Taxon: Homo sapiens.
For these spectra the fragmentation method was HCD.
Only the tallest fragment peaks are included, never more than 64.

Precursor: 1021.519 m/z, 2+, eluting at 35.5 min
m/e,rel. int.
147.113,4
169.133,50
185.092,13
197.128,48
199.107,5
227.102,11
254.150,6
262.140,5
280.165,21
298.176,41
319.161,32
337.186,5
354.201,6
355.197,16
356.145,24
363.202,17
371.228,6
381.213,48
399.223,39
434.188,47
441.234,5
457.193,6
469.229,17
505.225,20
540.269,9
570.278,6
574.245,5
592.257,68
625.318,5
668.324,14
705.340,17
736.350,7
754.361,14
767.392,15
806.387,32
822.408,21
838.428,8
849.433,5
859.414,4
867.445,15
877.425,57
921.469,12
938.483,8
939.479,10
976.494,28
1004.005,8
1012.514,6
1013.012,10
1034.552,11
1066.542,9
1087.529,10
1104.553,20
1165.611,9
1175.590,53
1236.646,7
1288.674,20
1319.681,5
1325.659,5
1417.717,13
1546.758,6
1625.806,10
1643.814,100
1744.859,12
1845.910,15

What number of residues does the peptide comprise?
Peptide length = 20 residues.

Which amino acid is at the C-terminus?
Lysine [K].

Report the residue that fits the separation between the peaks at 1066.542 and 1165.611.
gap=99.069; residue=valine (V); residue mass=99.068

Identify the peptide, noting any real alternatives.
  PVTTPEEIAQVATISAN[Deamidated]GDK [very strong]

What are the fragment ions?
147.113: y1 | 262.140: y2 | 319.161: y3 | 434.188: y4 | 505.225: y5 | 592.257: y6 | 705.340: y7 | 806.387: y8 | 877.425: y9 | 976.494: y10 | 1104.553: y11 | 1175.590: y12 | 1288.674: y13 | 1417.717: y14 | 1546.758: y15 | 1643.814: y16 | 822.408: y16^2 | 1744.859: y17 | 1845.910: y18 | 197.128: b2 | 298.176: b3 | 399.223: b4 | 625.318: b6 | 754.361: b7 | 867.445: b8 | 938.483: b9 | 1066.542: b10 | 1165.611: b11 | 1236.646: b12 | 574.245: y6-H2O | 859.414: y9-H2O | 1087.529: y11-NH3 | 1625.806: y16-H2O | 280.165: b3-H2O | 381.213: b4-H2O | 736.350: b7-H2O | 849.433: b8-H2O | 1319.681: b13-H2O | 169.133: a2 | 371.228: a4 | 1012.514: prec-H2O^2 | 1013.012: prec-NH3^2 | 199.107: internal TP | 227.102: internal PE | 356.145: internal PEE | 457.193: internal TPEE | 469.229: internal PEEI | 540.269: internal PEEIA | 668.324: internal PEEIAQ